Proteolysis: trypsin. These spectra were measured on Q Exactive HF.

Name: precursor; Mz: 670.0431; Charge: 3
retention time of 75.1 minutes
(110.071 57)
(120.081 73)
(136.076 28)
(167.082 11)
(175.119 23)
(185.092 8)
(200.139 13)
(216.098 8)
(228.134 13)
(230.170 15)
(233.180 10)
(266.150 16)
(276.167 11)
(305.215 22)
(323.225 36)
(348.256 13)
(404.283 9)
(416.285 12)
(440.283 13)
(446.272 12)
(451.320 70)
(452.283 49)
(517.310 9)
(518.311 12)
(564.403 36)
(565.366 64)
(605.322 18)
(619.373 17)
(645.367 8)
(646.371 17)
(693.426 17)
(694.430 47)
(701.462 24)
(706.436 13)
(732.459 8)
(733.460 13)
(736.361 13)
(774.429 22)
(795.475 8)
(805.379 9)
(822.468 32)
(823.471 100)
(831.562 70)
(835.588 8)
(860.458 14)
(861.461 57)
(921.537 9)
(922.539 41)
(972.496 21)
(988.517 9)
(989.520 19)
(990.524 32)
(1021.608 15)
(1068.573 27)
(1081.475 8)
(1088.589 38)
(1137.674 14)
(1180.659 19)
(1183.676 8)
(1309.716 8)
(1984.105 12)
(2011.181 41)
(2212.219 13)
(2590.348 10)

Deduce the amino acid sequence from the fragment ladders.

Taking the precursor at m/z 670.0431 with its charge of 3+, we get a neutral mass of 2007.107 Da.

The y series is read from the C-terminus and starts from water plus a proton (19.018):
y1 175.119: +156.101 = R
y2 276.167: +101.048 = T
y4 446.272: +170.105 = a gap that may be A + V, or G + L/I (this step gives no order)
y5 517.310: +71.038 = A
y6 645.367: +128.057 = Q
y8 860.458: +215.091 = a gap that may be N + T, or Q + S (this step gives no order)
y9 988.517: +128.059 = Q
Last y ion to whole peptide (MH+): 1019.60 = residues not identified by this step

b-ion ladder, read starting at the N-terminus, from a single proton (1.007):
b1 452.283: +451.276 = F with the terminal +304.21
b2 565.366: +113.083 = L/I
b3 693.426: +128.060 = Q
b4 822.468: +129.042 = E
b5 921.537: +99.069 = V

b 921.537 plus y 988.517 differs from the neutral mass plus two protons by 99.07 = V

These steps get as far as [TMTpro]-FLQEVVQ[215.091 Da]QA[170.105 Da]TR, leaving the gaps open. I and L are not distinguished.

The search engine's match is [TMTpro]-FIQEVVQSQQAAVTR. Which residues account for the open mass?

215.091 = SQ (calculated 215.091)
170.105 = AV (calculated 170.106)
Its calculated mass is 2007.107 Da, and the precursor gives 2007.107.

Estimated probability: 99%
Identified fragments: 120.081 immonium F; 565.366 b2; 452.283 b1; 822.468 b4; 175.119 y1; 305.215 cleaved tag; 693.426 b3; 860.458 y8; 446.272 y4; 276.167 y2; 988.517 y9; 921.537 b5; 517.310 y5; 645.367 y6